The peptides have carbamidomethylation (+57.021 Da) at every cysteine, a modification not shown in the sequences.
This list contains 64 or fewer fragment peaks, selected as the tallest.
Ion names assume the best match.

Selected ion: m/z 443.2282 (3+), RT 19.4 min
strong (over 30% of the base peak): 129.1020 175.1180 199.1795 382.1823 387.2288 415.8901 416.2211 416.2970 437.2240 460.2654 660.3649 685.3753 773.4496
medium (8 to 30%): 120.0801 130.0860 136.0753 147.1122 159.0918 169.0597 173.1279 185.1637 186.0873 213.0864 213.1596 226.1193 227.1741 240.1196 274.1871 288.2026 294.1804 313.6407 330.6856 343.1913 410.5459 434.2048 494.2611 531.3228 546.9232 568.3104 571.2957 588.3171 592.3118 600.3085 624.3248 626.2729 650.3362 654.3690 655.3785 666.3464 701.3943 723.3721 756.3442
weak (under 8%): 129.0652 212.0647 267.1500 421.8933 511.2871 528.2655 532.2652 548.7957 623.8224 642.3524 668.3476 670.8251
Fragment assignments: 175.12 (y1 +R), 274.19 (y2 +V), 460.27 (y3 +W), 588.32 (y4 +Q), 685.38 (y5 +P), 343.19 (y5^2+), 600.31 (y9^2+), 571.30 (y4-NH3), 668.35 (y5-NH3), 568.31 (y9-CH4SO^2+), 382.18 (b3-NH3), 240.12 (b4-NH3^2+), 626.27 (b5-NH3), 313.64 (b5-NH3^2+), 421.89 (parent-CH4SO^3+), 437.22 (parent-H2O^3+), 159.09 (imm W)
Best candidate: QNRPM[Oxidation]PQWVR, 0.99
Modifications: oxidation on M5 | Formula: C57H90N20O15S | Precursor mass error: +0.9 ppm | Matched intensity: 29% | Backbone bonds with an ion: 6 of 9 | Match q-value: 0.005 | Protein: Large ribosomal subunit protein eL39 (rpl-39, P52814) | Position in protein: 19-28 | Residues whose order the peaks leave open: N2-M5

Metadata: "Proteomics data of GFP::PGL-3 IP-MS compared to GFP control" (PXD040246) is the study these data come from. Biological source: Caenorhabditis elegans. Sample conditions: material: embryos; treatment: heat stress (26 °C); extract: GFP-Trap immunoprecipitation. Protease: trypsin. Instrument used: Orbitrap Exploris 480. Fragmentation used: HCD.